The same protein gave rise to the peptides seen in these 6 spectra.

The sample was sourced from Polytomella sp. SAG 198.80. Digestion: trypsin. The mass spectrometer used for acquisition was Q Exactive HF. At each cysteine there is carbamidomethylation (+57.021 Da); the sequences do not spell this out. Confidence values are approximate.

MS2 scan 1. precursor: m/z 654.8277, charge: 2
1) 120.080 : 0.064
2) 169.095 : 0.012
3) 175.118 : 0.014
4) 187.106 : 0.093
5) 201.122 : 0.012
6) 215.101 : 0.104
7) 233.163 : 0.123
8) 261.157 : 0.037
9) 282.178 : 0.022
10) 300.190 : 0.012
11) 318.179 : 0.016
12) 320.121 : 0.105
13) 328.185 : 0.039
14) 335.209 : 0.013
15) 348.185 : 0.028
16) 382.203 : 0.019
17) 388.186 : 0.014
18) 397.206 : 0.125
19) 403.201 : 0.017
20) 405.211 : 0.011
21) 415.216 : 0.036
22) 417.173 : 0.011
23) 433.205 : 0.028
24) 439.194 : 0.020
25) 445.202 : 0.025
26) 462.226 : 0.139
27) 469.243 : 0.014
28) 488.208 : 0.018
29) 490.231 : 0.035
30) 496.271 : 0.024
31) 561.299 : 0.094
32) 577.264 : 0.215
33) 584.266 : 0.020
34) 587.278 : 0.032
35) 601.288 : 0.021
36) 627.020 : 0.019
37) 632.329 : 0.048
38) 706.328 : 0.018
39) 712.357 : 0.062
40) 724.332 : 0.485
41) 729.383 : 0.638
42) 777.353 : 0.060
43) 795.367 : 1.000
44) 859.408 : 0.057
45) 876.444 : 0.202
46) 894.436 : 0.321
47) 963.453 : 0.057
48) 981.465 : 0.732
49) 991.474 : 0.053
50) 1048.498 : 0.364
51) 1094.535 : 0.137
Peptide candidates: {"DVLSVAFSSNNR": "99%"}
Assignments:
1) 120.080 : 0.064 "immonium F"
2) 169.095 : 0.012 "unassigned"
3) 175.118 : 0.014 "y1"
4) 187.106 : 0.093 "a2"
5) 201.122 : 0.012 "int LS"
6) 215.101 : 0.104 "b2"
7) 233.163 : 0.123 "unassigned"
8) 261.157 : 0.037 "unassigned"
9) 282.178 : 0.022 "unassigned"
10) 300.190 : 0.012 "a3"
11) 318.179 : 0.016 "int VAF"
12) 320.121 : 0.105 "unassigned"
13) 328.185 : 0.039 "b3"
14) 335.209 : 0.013 "unassigned"
15) 348.185 : 0.028 "unassigned"
16) 382.203 : 0.019 "unassigned"
17) 388.186 : 0.014 "unassigned"
18) 397.206 : 0.125 "b4-H2O"
19) 403.201 : 0.017 "y3"
20) 405.211 : 0.011 "int SVAF"
21) 415.216 : 0.036 "b4"
22) 417.173 : 0.011 "unassigned"
23) 433.205 : 0.028 "unassigned"
24) 439.194 : 0.020 "unassigned"
25) 445.202 : 0.025 "unassigned"
26) 462.226 : 0.139 "unassigned"
27) 469.243 : 0.014 "unassigned"
28) 488.208 : 0.018 "unassigned"
29) 490.231 : 0.035 "y4"
30) 496.271 : 0.024 "b5-H2O"
31) 561.299 : 0.094 "unassigned"
32) 577.264 : 0.215 "y5"
33) 584.266 : 0.020 "unassigned"
34) 587.278 : 0.032 "unassigned"
35) 601.288 : 0.021 "unassigned"
36) 627.020 : 0.019 "unassigned"
37) 632.329 : 0.048 "unassigned"
38) 706.328 : 0.018 "unassigned"
39) 712.357 : 0.062 "unassigned"
40) 724.332 : 0.485 "y6"
41) 729.383 : 0.638 "unassigned"
42) 777.353 : 0.060 "y7-H2O"
43) 795.367 : 1.000 "y7"
44) 859.408 : 0.057 "unassigned"
45) 876.444 : 0.202 "unassigned"
46) 894.436 : 0.321 "y8"
47) 963.453 : 0.057 "y9-H2O"
48) 981.465 : 0.732 "y9"
49) 991.474 : 0.053 "unassigned"
50) 1048.498 : 0.364 "unassigned"
51) 1094.535 : 0.137 "unassigned"

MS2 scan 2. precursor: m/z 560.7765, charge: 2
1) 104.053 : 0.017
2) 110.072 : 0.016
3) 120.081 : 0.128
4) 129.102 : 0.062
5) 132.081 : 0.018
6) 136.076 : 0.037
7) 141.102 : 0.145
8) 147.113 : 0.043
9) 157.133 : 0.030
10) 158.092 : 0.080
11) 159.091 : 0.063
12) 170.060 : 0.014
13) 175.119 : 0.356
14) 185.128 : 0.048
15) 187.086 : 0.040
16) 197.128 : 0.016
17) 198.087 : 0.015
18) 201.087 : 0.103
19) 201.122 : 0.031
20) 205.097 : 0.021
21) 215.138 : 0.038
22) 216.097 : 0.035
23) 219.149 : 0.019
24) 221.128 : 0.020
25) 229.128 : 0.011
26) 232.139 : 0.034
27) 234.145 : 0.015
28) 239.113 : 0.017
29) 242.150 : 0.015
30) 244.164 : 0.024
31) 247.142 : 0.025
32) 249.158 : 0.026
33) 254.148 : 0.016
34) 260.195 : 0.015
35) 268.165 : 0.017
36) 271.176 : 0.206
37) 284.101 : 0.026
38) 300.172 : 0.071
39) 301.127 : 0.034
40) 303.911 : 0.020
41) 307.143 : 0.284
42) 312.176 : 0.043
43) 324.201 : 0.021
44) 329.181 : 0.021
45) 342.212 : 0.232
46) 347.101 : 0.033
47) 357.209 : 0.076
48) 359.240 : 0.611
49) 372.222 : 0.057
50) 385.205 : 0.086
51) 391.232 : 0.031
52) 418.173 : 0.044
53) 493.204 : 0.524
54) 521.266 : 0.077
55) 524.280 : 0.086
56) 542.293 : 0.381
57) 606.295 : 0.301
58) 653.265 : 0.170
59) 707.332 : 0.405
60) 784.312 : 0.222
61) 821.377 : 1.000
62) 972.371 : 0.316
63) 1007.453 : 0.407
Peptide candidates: {"IWNTLGECK": "99%"}
Assignments:
1) 104.053 : 0.017 "unassigned"
2) 110.072 : 0.016 "unassigned"
3) 120.081 : 0.128 "unassigned"
4) 129.102 : 0.062 "y1-H2O"
5) 132.081 : 0.018 "unassigned"
6) 136.076 : 0.037 "unassigned"
7) 141.102 : 0.145 "unassigned"
8) 147.113 : 0.043 "y1"
9) 157.133 : 0.030 "unassigned"
10) 158.092 : 0.080 "unassigned"
11) 159.091 : 0.063 "immonium W"
12) 170.060 : 0.014 "unassigned"
13) 175.119 : 0.356 "unassigned"
14) 185.128 : 0.048 "unassigned"
15) 187.086 : 0.040 "unassigned"
16) 197.128 : 0.016 "int TL-H2O"
17) 198.087 : 0.015 "int NT-H2O"
18) 201.087 : 0.103 "unassigned"
19) 201.122 : 0.031 "unassigned"
20) 205.097 : 0.021 "unassigned"
21) 215.138 : 0.038 "int TL"
22) 216.097 : 0.035 "int NT"
23) 219.149 : 0.019 "unassigned"
24) 221.128 : 0.020 "unassigned"
25) 229.128 : 0.011 "unassigned"
26) 232.139 : 0.034 "unassigned"
27) 234.145 : 0.015 "unassigned"
28) 239.113 : 0.017 "unassigned"
29) 242.150 : 0.015 "unassigned"
30) 244.164 : 0.024 "unassigned"
31) 247.142 : 0.025 "unassigned"
32) 249.158 : 0.026 "unassigned"
33) 254.148 : 0.016 "unassigned"
34) 260.195 : 0.015 "unassigned"
35) 268.165 : 0.017 "unassigned"
36) 271.176 : 0.206 "unassigned"
37) 284.101 : 0.026 "unassigned"
38) 300.172 : 0.071 "b2"
39) 301.127 : 0.034 "int WN"
40) 303.911 : 0.020 "unassigned"
41) 307.143 : 0.284 "y2"
42) 312.176 : 0.043 "unassigned"
43) 324.201 : 0.021 "unassigned"
44) 329.181 : 0.021 "int NTL"
45) 342.212 : 0.232 "unassigned"
46) 347.101 : 0.033 "int GEC"
47) 357.209 : 0.076 "unassigned"
48) 359.240 : 0.611 "unassigned"
49) 372.222 : 0.057 "unassigned"
50) 385.205 : 0.086 "unassigned"
51) 391.232 : 0.031 "unassigned"
52) 418.173 : 0.044 "y3-H2O"
53) 493.204 : 0.524 "y4"
54) 521.266 : 0.077 "unassigned"
55) 524.280 : 0.086 "unassigned"
56) 542.293 : 0.381 "unassigned"
57) 606.295 : 0.301 "y5"
58) 653.265 : 0.170 "unassigned"
59) 707.332 : 0.405 "y6"
60) 784.312 : 0.222 "unassigned"
61) 821.377 : 1.000 "y7"
62) 972.371 : 0.316 "unassigned"
63) 1007.453 : 0.407 "y8"

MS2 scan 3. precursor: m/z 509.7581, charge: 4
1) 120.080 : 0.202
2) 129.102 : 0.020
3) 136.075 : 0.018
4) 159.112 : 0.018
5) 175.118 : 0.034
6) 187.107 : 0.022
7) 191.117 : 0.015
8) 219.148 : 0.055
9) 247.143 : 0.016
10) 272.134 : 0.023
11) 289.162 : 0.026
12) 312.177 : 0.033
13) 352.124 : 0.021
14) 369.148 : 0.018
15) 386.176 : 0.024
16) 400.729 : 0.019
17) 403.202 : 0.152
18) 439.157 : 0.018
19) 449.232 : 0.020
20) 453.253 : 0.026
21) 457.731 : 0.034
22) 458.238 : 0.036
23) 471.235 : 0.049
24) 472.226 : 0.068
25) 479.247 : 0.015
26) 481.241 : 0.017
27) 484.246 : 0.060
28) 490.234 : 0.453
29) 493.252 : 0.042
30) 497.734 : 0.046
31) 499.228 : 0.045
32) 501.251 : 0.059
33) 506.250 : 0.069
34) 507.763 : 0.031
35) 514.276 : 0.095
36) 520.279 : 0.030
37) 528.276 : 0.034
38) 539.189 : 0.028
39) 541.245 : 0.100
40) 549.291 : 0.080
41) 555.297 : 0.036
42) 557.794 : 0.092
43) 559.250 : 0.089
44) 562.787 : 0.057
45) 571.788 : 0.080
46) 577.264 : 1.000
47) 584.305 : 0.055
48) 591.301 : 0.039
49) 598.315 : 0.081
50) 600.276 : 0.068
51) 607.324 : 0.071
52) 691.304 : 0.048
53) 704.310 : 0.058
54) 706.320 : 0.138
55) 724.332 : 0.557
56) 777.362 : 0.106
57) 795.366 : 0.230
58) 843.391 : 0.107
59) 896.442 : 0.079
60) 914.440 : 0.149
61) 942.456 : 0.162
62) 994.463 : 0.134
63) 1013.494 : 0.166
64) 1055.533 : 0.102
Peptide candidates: {"FVDHTKDVLSVAFSSNNR": "99%"}
Assignments:
1) 120.080 : 0.202 "immonium F"
2) 129.102 : 0.020 "unassigned"
3) 136.075 : 0.018 "unassigned"
4) 159.112 : 0.018 "int SV-CO"
5) 175.118 : 0.034 "y1"
6) 187.107 : 0.022 "int SV"
7) 191.117 : 0.015 "unassigned"
8) 219.148 : 0.055 "a2"
9) 247.143 : 0.016 "b2"
10) 272.134 : 0.023 "y2-NH3"
11) 289.162 : 0.026 "y2"
12) 312.177 : 0.033 "unassigned"
13) 352.124 : 0.021 "unassigned"
14) 369.148 : 0.018 "unassigned"
15) 386.176 : 0.024 "y3-NH3"
16) 400.729 : 0.019 "unassigned"
17) 403.202 : 0.152 "y3"
18) 439.157 : 0.018 "unassigned"
19) 449.232 : 0.020 "unassigned"
20) 453.253 : 0.026 "unassigned"
21) 457.731 : 0.034 "unassigned"
22) 458.238 : 0.036 "unassigned"
23) 471.235 : 0.049 "a4"
24) 472.226 : 0.068 "y4-H2O"
25) 479.247 : 0.015 "unassigned"
26) 481.241 : 0.017 "unassigned"
27) 484.246 : 0.060 "unassigned"
28) 490.234 : 0.453 "y4"
29) 493.252 : 0.042 "unassigned"
30) 497.734 : 0.046 "unassigned"
31) 499.228 : 0.045 "b4"
32) 501.251 : 0.059 "unassigned"
33) 506.250 : 0.069 "unassigned"
34) 507.763 : 0.031 "unassigned"
35) 514.276 : 0.095 "unassigned"
36) 520.279 : 0.030 "unassigned"
37) 528.276 : 0.034 "b9++"
38) 539.189 : 0.028 "unassigned"
39) 541.245 : 0.100 "unassigned"
40) 549.291 : 0.080 "unassigned"
41) 555.297 : 0.036 "unassigned"
42) 557.794 : 0.092 "unassigned"
43) 559.250 : 0.089 "y5-H2O"
44) 562.787 : 0.057 "b10-H2O++"
45) 571.788 : 0.080 "b10++"
46) 577.264 : 1.000 "y5"
47) 584.305 : 0.055 "unassigned"
48) 591.301 : 0.039 "unassigned"
49) 598.315 : 0.081 "unassigned"
50) 600.276 : 0.068 "b5"
51) 607.324 : 0.071 "unassigned"
52) 691.304 : 0.048 "unassigned"
53) 704.310 : 0.058 "unassigned"
54) 706.320 : 0.138 "y6-H2O"
55) 724.332 : 0.557 "y6"
56) 777.362 : 0.106 "y7-H2O"
57) 795.366 : 0.230 "y7"
58) 843.391 : 0.107 "b7"
59) 896.442 : 0.079 "unassigned"
60) 914.440 : 0.149 "unassigned"
61) 942.456 : 0.162 "b8"
62) 994.463 : 0.134 "unassigned"
63) 1013.494 : 0.166 "unassigned"
64) 1055.533 : 0.102 "b9"

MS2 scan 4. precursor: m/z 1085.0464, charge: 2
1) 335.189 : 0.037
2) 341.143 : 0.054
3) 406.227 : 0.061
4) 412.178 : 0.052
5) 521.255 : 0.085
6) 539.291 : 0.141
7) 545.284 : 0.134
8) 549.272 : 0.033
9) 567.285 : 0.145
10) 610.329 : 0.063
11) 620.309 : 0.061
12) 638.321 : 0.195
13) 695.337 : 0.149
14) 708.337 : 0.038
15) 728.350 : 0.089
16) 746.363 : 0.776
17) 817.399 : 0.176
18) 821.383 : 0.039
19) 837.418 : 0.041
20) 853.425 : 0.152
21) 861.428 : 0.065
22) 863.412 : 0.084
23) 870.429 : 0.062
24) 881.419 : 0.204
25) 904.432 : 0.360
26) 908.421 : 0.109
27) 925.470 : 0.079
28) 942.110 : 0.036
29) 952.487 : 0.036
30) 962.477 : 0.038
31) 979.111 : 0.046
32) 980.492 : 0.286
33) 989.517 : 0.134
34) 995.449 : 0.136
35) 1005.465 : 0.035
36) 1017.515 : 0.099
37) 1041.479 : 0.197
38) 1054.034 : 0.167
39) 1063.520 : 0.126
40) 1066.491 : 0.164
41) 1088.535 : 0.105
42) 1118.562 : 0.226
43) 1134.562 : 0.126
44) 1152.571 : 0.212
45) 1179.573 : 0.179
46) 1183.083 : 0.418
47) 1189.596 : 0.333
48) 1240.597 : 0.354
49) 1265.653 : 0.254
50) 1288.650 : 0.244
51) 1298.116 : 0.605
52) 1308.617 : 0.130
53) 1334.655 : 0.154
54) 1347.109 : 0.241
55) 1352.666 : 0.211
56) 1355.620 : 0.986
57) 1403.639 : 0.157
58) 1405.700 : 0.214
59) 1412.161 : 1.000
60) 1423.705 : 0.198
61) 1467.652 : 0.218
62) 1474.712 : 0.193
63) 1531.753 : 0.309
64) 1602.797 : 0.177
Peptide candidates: {"ATLSGHAGWVTAISAPQDATSK": "99%"}
Assignments:
1) 335.189 : 0.037 "y3"
2) 341.143 : 0.054 "int PQD"
3) 406.227 : 0.061 "y4"
4) 412.178 : 0.052 "int APQD"
5) 521.255 : 0.085 "y5"
6) 539.291 : 0.141 "a6"
7) 545.284 : 0.134 "unassigned"
8) 549.272 : 0.033 "b6-H2O"
9) 567.285 : 0.145 "b6"
10) 610.329 : 0.063 "a7"
11) 620.309 : 0.061 "b7-H2O"
12) 638.321 : 0.195 "b7"
13) 695.337 : 0.149 "b8"
14) 708.337 : 0.038 "unassigned"
15) 728.350 : 0.089 "y7-H2O"
16) 746.363 : 0.776 "y7"
17) 817.399 : 0.176 "y8"
18) 821.383 : 0.039 "unassigned"
19) 837.418 : 0.041 "unassigned"
20) 853.425 : 0.152 "a9"
21) 861.428 : 0.065 "y17-H2O++"
22) 863.412 : 0.084 "b9-H2O"
23) 870.429 : 0.062 "y17++"
24) 881.419 : 0.204 "b9"
25) 904.432 : 0.360 "y9"
26) 908.421 : 0.109 "unassigned"
27) 925.470 : 0.079 "unassigned"
28) 942.110 : 0.036 "unassigned"
29) 952.487 : 0.036 "a10"
30) 962.477 : 0.038 "b10-H2O"
31) 979.111 : 0.046 "unassigned"
32) 980.492 : 0.286 "b10"
33) 989.517 : 0.134 "unassigned"
34) 995.449 : 0.136 "unassigned"
35) 1005.465 : 0.035 "unassigned"
36) 1017.515 : 0.099 "y10"
37) 1041.479 : 0.197 "unassigned"
38) 1054.034 : 0.167 "unassigned"
39) 1063.520 : 0.126 "b11-H2O"
40) 1066.491 : 0.164 "unassigned"
41) 1088.535 : 0.105 "unassigned"
42) 1118.562 : 0.226 "unassigned"
43) 1134.562 : 0.126 "b12-H2O"
44) 1152.571 : 0.212 "b12"
45) 1179.573 : 0.179 "unassigned"
46) 1183.083 : 0.418 "unassigned"
47) 1189.596 : 0.333 "y12"
48) 1240.597 : 0.354 "unassigned"
49) 1265.653 : 0.254 "b13"
50) 1288.650 : 0.244 "y13"
51) 1298.116 : 0.605 "unassigned"
52) 1308.617 : 0.130 "unassigned"
53) 1334.655 : 0.154 "unassigned"
54) 1347.109 : 0.241 "unassigned"
55) 1352.666 : 0.211 "unassigned"
56) 1355.620 : 0.986 "unassigned"
57) 1403.639 : 0.157 "unassigned"
58) 1405.700 : 0.214 "b15-H2O"
59) 1412.161 : 1.000 "unassigned"
60) 1423.705 : 0.198 "b15"
61) 1467.652 : 0.218 "unassigned"
62) 1474.712 : 0.193 "unassigned"
63) 1531.753 : 0.309 "y15"
64) 1602.797 : 0.177 "y16"

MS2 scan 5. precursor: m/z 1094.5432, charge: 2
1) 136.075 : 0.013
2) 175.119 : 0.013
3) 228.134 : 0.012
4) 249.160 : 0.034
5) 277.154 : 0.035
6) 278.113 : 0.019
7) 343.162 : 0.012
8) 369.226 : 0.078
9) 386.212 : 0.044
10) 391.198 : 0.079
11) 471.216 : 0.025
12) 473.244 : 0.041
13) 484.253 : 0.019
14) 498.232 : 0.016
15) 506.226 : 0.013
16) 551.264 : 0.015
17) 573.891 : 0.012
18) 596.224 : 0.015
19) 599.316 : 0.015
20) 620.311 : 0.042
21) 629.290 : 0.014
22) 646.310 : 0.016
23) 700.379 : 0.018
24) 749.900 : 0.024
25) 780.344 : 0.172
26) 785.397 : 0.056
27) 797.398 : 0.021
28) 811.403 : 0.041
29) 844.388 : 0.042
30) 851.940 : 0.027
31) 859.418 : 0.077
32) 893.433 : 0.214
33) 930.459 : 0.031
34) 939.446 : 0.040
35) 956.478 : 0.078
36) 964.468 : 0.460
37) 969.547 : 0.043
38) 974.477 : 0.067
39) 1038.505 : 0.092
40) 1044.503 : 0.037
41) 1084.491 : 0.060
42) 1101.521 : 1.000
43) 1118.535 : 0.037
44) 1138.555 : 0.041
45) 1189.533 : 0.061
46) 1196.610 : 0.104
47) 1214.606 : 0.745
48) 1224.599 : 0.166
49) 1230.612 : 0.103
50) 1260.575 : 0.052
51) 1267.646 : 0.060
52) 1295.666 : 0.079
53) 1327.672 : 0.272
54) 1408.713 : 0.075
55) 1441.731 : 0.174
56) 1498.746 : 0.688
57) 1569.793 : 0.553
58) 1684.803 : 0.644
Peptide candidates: {"LYNLDAGNIIHALCFSPNR": "99%"}
Assignments:
1) 136.075 : 0.013 "immonium Y"
2) 175.119 : 0.013 "y1"
3) 228.134 : 0.012 "int NL"
4) 249.160 : 0.034 "a2"
5) 277.154 : 0.035 "b2"
6) 278.113 : 0.019 "int YN"
7) 343.162 : 0.012 "int NLD"
8) 369.226 : 0.078 "unassigned"
9) 386.212 : 0.044 "y3"
10) 391.198 : 0.079 "b3"
11) 471.216 : 0.025 "unassigned"
12) 473.244 : 0.041 "y4"
13) 484.253 : 0.019 "unassigned"
14) 498.232 : 0.016 "unassigned"
15) 506.226 : 0.013 "int YNLD"
16) 551.264 : 0.015 "y9++"
17) 573.891 : 0.012 "unassigned"
18) 596.224 : 0.015 "unassigned"
19) 599.316 : 0.015 "unassigned"
20) 620.311 : 0.042 "y5"
21) 629.290 : 0.014 "unassigned"
22) 646.310 : 0.016 "unassigned"
23) 700.379 : 0.018 "unassigned"
24) 749.900 : 0.024 "unassigned"
25) 780.344 : 0.172 "y6"
26) 785.397 : 0.056 "y14++"
27) 797.398 : 0.021 "unassigned"
28) 811.403 : 0.041 "unassigned"
29) 844.388 : 0.042 "b8-NH3"
30) 851.940 : 0.027 "unassigned"
31) 859.418 : 0.077 "unassigned"
32) 893.433 : 0.214 "y7"
33) 930.459 : 0.031 "unassigned"
34) 939.446 : 0.040 "unassigned"
35) 956.478 : 0.078 "y17++"
36) 964.468 : 0.460 "y8"
37) 969.547 : 0.043 "unassigned"
38) 974.477 : 0.067 "b9"
39) 1038.505 : 0.092 "unassigned"
40) 1044.503 : 0.037 "unassigned"
41) 1084.491 : 0.060 "y9-NH3"
42) 1101.521 : 1.000 "y9"
43) 1118.535 : 0.037 "unassigned"
44) 1138.555 : 0.041 "unassigned"
45) 1189.533 : 0.061 "unassigned"
46) 1196.610 : 0.104 "y10-H2O"
47) 1214.606 : 0.745 "y10"
48) 1224.599 : 0.166 "unassigned"
49) 1230.612 : 0.103 "unassigned"
50) 1260.575 : 0.052 "unassigned"
51) 1267.646 : 0.060 "unassigned"
52) 1295.666 : 0.079 "b12"
53) 1327.672 : 0.272 "y11"
54) 1408.713 : 0.075 "unassigned"
55) 1441.731 : 0.174 "y12"
56) 1498.746 : 0.688 "y13"
57) 1569.793 : 0.553 "y14"
58) 1684.803 : 0.644 "y15"

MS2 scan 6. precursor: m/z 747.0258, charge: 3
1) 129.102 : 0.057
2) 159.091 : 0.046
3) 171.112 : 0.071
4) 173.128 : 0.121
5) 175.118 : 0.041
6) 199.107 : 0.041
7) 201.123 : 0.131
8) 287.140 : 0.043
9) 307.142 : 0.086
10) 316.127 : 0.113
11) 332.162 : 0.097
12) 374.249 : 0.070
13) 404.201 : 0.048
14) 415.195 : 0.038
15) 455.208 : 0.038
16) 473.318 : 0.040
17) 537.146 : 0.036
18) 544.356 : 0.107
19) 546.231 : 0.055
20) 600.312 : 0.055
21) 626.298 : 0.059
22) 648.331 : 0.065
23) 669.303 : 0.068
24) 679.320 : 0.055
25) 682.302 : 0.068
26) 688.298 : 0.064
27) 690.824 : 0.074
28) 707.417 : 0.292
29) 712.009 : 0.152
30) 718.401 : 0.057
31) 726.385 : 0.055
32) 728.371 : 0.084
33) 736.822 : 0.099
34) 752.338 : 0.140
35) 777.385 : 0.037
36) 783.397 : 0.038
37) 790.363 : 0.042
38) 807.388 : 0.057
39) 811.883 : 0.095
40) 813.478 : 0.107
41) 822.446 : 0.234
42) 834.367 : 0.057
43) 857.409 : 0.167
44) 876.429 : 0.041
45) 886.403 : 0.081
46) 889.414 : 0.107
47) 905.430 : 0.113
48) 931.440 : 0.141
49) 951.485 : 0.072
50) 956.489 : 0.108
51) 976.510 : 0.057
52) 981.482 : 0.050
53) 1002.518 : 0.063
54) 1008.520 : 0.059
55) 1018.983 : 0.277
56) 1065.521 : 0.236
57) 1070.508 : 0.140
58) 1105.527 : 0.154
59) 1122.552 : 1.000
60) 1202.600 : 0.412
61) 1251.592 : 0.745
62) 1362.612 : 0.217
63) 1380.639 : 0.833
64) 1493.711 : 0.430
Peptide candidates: {"SIMVWEIEEGNEDYAVAKR": "99%"}
Assignments:
1) 129.102 : 0.057 "unassigned"
2) 159.091 : 0.046 "immonium W"
3) 171.112 : 0.071 "int AV"
4) 173.128 : 0.121 "a2"
5) 175.118 : 0.041 "y1"
6) 199.107 : 0.041 "unassigned"
7) 201.123 : 0.131 "b2"
8) 287.140 : 0.043 "unassigned"
9) 307.142 : 0.086 "unassigned"
10) 316.127 : 0.113 "int WE"
11) 332.162 : 0.097 "b3"
12) 374.249 : 0.070 "y3"
13) 404.201 : 0.048 "unassigned"
14) 415.195 : 0.038 "int VWE"
15) 455.208 : 0.038 "unassigned"
16) 473.318 : 0.040 "y4"
17) 537.146 : 0.036 "unassigned"
18) 544.356 : 0.107 "y5"
19) 546.231 : 0.055 "unassigned"
20) 600.312 : 0.055 "unassigned"
21) 626.298 : 0.059 "y11++"
22) 648.331 : 0.065 "unassigned"
23) 669.303 : 0.068 "unassigned"
24) 679.320 : 0.055 "unassigned"
25) 682.302 : 0.068 "y12-NH3++"
26) 688.298 : 0.064 "unassigned"
27) 690.824 : 0.074 "y12++"
28) 707.417 : 0.292 "y6"
29) 712.009 : 0.152 "unassigned"
30) 718.401 : 0.057 "unassigned"
31) 726.385 : 0.055 "unassigned"
32) 728.371 : 0.084 "unassigned"
33) 736.822 : 0.099 "unassigned"
34) 752.338 : 0.140 "unassigned"
35) 777.385 : 0.037 "unassigned"
36) 783.397 : 0.038 "unassigned"
37) 790.363 : 0.042 "unassigned"
38) 807.388 : 0.057 "unassigned"
39) 811.883 : 0.095 "y14++"
40) 813.478 : 0.107 "unassigned"
41) 822.446 : 0.234 "y7"
42) 834.367 : 0.057 "unassigned"
43) 857.409 : 0.167 "unassigned"
44) 876.429 : 0.041 "unassigned"
45) 886.403 : 0.081 "unassigned"
46) 889.414 : 0.107 "unassigned"
47) 905.430 : 0.113 "unassigned"
48) 931.440 : 0.141 "unassigned"
49) 951.485 : 0.072 "y8"
50) 956.489 : 0.108 "unassigned"
51) 976.510 : 0.057 "unassigned"
52) 981.482 : 0.050 "unassigned"
53) 1002.518 : 0.063 "unassigned"
54) 1008.520 : 0.059 "unassigned"
55) 1018.983 : 0.277 "unassigned"
56) 1065.521 : 0.236 "y9"
57) 1070.508 : 0.140 "unassigned"
58) 1105.527 : 0.154 "y10-NH3"
59) 1122.552 : 1.000 "y10"
60) 1202.600 : 0.412 "unassigned"
61) 1251.592 : 0.745 "y11"
62) 1362.612 : 0.217 "y12-H2O"
63) 1380.639 : 0.833 "y12"
64) 1493.711 : 0.430 "y13"

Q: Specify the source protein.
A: Guanine nucleotide-binding protein subunit beta-like protein (PPAR00522_LOCUS1000, A0A7S0UK89, Polytomella parva).

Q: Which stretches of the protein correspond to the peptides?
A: ATLSGHAGWVTAISAPQDATSK (9-30), SIMVWEIEEGNEDYAVAKR (40-58), FVDHTKDVLSVAFSSNNR (102-119), DVLSVAFSSNNR (108-119), IWNTLGECK (132-140), LYNLDAGNIIHALCFSPNR (229-247).

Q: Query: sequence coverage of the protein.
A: 87 of 318 amino acid residues (27%).